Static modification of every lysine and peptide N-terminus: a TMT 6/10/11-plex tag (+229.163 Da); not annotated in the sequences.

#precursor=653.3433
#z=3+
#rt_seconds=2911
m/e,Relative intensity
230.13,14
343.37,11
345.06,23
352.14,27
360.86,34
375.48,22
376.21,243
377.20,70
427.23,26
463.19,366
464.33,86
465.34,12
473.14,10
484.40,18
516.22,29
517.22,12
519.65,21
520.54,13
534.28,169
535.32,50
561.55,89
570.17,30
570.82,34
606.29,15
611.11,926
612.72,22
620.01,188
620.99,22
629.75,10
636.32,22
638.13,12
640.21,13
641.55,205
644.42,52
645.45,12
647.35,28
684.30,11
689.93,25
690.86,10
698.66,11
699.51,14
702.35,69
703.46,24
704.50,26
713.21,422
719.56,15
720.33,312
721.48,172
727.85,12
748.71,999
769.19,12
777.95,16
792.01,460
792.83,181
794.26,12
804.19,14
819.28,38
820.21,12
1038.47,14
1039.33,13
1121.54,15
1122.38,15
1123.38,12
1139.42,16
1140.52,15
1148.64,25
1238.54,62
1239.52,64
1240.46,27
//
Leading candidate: NNMTNYATVWASK, probability 0.99
Modifications: only the fixed ones
Chemical formula: C81[13C]8H138N20[15N]2O25S
Error: -2.7 ppm
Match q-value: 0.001
Taxon: Homo sapiens
Precursor neutral mass: 1957.008 Da
Cleavage: one end was not made by the enzyme
Order not fixed by the main ion series: N1-A7
Fragment annotation: y1 376.21, y2 463.19, y3 534.28, y4 720.33, y4^2 360.86, y5 819.28, b7^2 519.65, b8 1139.42, b8^2 570.17, b9 1238.54, b9^2 620.01, b10^2 713.21, b11^2 748.71, b12^2 792.01, y3-18 516.22, y4-18 702.35, b9-18^2 611.11, b8-18^2 or b8-17^2 561.55, precursor-18^3 647.35, y1 13C 377.20, y2 13C 464.33, y3-18 13C 517.22, y3 13C 535.32, y4-18 13C 703.46, y4 13C 721.48, y5 13C 820.21, b8 13C 1140.52

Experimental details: The sample analysed here came from Homo sapiens. Conditions of this sample: material: nuclear lysate; extract: streptavidin enrichment of biotin-tagged chromatin proteins. Enzyme used for proteolysis: trypsin. Instrument = LTQ Orbitrap; fragmentation = CID. Expect fragment mass errors of up to 0.5 m/z.